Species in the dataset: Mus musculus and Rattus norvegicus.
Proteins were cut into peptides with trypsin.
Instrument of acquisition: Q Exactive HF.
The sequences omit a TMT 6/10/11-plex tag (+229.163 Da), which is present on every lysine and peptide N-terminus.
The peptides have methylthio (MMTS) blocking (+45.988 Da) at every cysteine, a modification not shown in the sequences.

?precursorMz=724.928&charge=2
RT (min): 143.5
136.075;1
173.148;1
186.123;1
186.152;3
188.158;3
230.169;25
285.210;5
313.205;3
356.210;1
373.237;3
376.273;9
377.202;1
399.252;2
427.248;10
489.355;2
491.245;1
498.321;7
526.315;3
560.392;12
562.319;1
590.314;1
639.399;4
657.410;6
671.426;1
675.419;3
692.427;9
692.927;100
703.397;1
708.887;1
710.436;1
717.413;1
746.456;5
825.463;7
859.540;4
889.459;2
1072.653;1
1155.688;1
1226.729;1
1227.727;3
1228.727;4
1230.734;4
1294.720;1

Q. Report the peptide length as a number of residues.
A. The peptide is 9 residues long.

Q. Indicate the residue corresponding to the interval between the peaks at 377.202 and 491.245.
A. Spacing 114.043 -> asparagine (N), residue mass 114.043.

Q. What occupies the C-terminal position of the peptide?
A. K (lysine).

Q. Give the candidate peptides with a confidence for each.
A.
- M[+15.9949]NVLADALK (0.99)

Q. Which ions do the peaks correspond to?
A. [(230.17, "tag ion"), (376.27, "y1"), (377.20, "b1"), (427.25, "b2-64"), (489.36, "y2"), (491.25, "b2"), (526.32, "b3-64"), (560.39, "y3"), (562.32, "a3"), (590.31, "b3"), (639.40, "b4-64"), (657.41, "y4-18"), (675.42, "y4"), (692.93, "prec-64^2"), (703.40, "b4"), (710.44, "b5-64"), (746.46, "y5"), (825.46, "b6-64"), (859.54, "y6"), (889.46, "b6"), (1072.65, "y8")]

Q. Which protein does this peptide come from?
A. Small ribosomal subunit protein uS8 (Rps15a, P62245, Mus musculus), residues 4 to 12; number of other genes with the same peptide: 5.

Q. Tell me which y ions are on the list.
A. y1, y2, y3, y4, y5, y6 and y8.

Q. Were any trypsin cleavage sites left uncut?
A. No missed sites.

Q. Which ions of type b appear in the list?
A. b1, b2, b3, b4 and b6.